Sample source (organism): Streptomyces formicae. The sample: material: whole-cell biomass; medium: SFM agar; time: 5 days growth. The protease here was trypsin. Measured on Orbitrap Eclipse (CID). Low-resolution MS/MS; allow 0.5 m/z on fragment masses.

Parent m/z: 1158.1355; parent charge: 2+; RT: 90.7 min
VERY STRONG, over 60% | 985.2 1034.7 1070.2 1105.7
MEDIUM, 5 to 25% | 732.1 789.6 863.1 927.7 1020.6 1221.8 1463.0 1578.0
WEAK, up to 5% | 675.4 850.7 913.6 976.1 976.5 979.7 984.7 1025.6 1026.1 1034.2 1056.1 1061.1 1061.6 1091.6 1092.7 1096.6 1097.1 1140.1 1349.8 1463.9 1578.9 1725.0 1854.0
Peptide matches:
  (+304.21)-LK(+304.21)ELEQIDFEDVAAS [99%]
PTMs: a TMTpro tag on the N-terminus and a TMTpro tag on K2; Chemical formula: C91[13C]14H169N19[15N]4O34; Theoretical neutral mass: 2314.2553 Da; Mass error: +0.5 ppm; Bond coverage: 12 of 14; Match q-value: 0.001; Source protein: Small ribosomal subunit protein uS2 (rpsB, A0A291QG86); Protein positions: 114-128; Specificity: one end was not made by the enzyme
Fragment assignments: b3 = 979.7; b4 = 1092.7; b5 = 1221.8; b6 = 1349.8; b7 = 1463.0; b7(2+) = 732.1; b8 = 1578.0; b8(2+) = 789.6; b9 = 1725.0; b9(2+) = 863.1; b10 = 1854.0; b10(2+) = 927.7; b11(2+) = 985.2; b12(2+) = 1034.7; b13(2+) = 1070.2; b14(2+) = 1105.7; b12-18(2+) = 1025.6; b13-18(2+) = 1061.1; b14-18(2+) = 1096.6; b7 isotope = 1463.9; b8 isotope = 1578.9